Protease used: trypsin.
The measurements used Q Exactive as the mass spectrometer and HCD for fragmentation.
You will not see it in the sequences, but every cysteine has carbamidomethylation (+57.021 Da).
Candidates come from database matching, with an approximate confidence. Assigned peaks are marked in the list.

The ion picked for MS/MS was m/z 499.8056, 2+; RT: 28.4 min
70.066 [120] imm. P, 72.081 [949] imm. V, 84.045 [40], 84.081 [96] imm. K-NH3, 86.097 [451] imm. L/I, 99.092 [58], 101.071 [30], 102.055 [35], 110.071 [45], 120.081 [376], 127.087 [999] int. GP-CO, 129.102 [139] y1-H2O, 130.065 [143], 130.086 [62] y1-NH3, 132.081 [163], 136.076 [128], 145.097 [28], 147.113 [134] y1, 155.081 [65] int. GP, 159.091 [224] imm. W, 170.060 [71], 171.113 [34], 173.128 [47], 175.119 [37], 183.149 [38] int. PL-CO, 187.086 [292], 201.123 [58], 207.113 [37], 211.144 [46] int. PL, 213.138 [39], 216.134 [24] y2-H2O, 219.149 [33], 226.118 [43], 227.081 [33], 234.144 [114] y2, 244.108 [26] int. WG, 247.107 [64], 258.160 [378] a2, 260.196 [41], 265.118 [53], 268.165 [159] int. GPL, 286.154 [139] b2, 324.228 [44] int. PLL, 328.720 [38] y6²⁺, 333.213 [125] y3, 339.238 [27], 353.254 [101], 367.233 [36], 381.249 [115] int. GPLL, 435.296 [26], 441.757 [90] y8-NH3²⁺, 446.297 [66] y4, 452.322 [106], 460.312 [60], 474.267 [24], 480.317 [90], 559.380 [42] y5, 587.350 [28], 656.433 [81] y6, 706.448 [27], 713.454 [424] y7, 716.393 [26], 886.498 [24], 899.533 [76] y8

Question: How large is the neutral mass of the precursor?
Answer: It is 997.597 Da, since (m/z − 1.00728) × 2 gives that value.

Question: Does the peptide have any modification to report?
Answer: No modification to report.

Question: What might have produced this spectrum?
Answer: VWGPLLVSK
Certainty: 99%
Another precursor seems to contribute: LGLELGEIR/2 at m/z 500.30, with b2 171.113, y1 175.119, y4 474.267, y5 587.350, y6 716.393, y8 886.498